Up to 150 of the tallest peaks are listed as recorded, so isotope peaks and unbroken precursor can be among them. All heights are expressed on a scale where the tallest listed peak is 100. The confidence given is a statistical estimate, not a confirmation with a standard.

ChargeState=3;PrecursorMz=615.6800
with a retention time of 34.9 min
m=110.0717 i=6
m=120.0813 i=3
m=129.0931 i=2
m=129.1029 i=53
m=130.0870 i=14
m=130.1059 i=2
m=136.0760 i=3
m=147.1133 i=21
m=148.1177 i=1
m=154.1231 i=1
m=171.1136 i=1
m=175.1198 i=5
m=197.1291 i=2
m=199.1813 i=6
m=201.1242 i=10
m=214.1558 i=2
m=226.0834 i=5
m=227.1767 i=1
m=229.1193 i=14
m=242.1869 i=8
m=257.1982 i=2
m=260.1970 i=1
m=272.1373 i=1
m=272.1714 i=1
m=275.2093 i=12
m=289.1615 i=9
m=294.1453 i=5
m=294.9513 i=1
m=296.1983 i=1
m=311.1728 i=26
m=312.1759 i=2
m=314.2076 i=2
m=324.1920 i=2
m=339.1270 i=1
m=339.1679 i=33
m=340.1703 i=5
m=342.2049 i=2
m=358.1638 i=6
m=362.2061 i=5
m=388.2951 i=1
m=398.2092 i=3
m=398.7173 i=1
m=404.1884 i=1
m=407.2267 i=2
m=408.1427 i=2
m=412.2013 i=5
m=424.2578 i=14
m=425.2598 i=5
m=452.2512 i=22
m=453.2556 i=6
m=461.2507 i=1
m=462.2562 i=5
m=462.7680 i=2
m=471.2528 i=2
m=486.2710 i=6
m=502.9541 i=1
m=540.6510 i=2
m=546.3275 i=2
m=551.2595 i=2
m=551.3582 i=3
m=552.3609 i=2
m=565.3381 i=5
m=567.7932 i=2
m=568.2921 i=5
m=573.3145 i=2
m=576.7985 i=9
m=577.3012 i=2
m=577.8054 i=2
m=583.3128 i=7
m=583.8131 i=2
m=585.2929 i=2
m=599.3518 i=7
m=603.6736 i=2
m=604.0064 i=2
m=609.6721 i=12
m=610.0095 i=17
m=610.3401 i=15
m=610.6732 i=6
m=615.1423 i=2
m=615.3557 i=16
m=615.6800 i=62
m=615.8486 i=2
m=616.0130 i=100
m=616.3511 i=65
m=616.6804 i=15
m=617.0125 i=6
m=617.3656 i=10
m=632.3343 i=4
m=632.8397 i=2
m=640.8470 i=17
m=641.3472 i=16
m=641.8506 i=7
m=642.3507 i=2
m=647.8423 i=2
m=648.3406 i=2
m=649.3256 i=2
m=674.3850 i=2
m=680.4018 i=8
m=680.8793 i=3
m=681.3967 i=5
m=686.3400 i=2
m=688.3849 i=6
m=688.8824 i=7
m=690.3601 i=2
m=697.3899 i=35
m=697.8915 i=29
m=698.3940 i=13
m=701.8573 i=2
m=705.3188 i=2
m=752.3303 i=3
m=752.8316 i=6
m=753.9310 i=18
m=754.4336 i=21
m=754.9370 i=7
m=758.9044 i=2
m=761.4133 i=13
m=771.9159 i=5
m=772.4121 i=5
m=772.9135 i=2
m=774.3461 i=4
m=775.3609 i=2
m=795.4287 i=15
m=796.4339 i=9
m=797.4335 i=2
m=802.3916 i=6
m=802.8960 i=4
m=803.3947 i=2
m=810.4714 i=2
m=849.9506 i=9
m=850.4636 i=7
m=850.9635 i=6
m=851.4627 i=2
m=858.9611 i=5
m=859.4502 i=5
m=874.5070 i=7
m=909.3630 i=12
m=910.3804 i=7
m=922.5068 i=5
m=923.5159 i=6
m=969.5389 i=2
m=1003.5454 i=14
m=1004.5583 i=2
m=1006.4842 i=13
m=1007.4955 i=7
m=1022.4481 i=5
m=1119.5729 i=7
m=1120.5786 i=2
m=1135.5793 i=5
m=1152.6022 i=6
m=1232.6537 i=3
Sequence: (pyro)-QNIILKNDKDEYLKK
Reliability: 0.99
Modified residues: cyclisation to pyroglutamate on the N-terminus; Theoretical neutral mass: 1844.0044 Da; Precursor mass error: +7.5 ppm; Explained intensity: 72%; Bond coverage: 12 of 14; From protein: Cilia- and flagella-associated protein 47 (CFAP47, Q6ZTR5); Protein's organism: Homo sapiens; Neutral mass: 1844.018 Da; Order taken from the database: Q1-N2, N7-D8
Identified fragments:
| m/z | ion |
|---|---|
| 129.10 | y1-H2O |
| 130.09 | y1-NH3 |
| 130.11 | y1-H2O+i |
| 136.08 | imm(Y) |
| 147.11 | y1 |
| 148.12 | y1+i |
| 199.18 | II-CO internal |
| 226.08 | b2 |
| 227.18 | II internal |
| 242.19 | LK internal |
| 257.20 | y2-H2O |
| 275.21 | y2 |
| 311.17 | a3 |
| 312.18 | a3+i |
| 339.17 | b3 |
| 340.17 | b3+i |
| 388.30 | y3 |
| 398.21 | y6(2+) |
| 408.14 | DEY internal |
| 424.26 | a4 |
| 425.26 | a4+i |
| 452.25 | b4 |
| 453.26 | b4+i |
| 462.26 | y7(2+) |
| 486.27 | KNDK internal |
| 502.95 | y12(3+) |
| 540.65 | y13(3+) |
| 551.36 | y4 |
| 552.36 | y4+i |
| 565.34 | b5 |
| 567.79 | y9-H2O(2+) |
| 568.29 | y9-NH3(2+) |
| 576.80 | y9(2+) |
| 577.30 | y9(2+)+i |
| 577.81 | y9(2+)+2i |
| 583.31 | b10(2+) |
| 583.81 | b10(2+)+i |
| 609.67 | precursor-H2O(3+) |
| 610.01 | precursor-NH3(3+) |
| 610.34 | precursor-NH3(3+)+i |
| 610.67 | precursor-NH3(3+)+2i |
| 615.68 | precursor(3+) |
| 616.01 | precursor(3+)+i |
| 616.35 | precursor(3+)+2i |
| 616.68 | precursor(3+)+3i |
| 632.33 | y10-NH3(2+) |
| 632.84 | y10-NH3(2+)+i |
| 640.85 | y10(2+) |
| 641.35 | y10(2+)+i |
| 641.85 | y10(2+)+2i |
| 642.35 | y10(2+)+3i |
| 647.84 | b11(2+) |
| 648.34 | b11(2+)+i |
| 680.40 | y5 |
| 688.38 | y11-H2O(2+) |
| 688.88 | y11-NH3(2+) |
| 697.39 | y11(2+) |
| 697.89 | y11(2+)+i |
| 698.39 | y11(2+)+2i |
| 753.93 | y12(2+) |
| 754.43 | y12(2+)+i |
| 754.94 | y12(2+)+2i |
| 795.43 | y6 |
| 796.43 | y6+i |
| 797.43 | y6+2i |
| 810.47 | y13(2+) |
| 849.95 | b14(2+) |
| 922.51 | b8 |
| 923.52 | y7 |
| 1135.58 | y9-NH3 |
| 1152.60 | y9 |

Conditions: Species of origin: Homo sapiens. The protease used was trypsin. How were the ions fragmented? By HCD.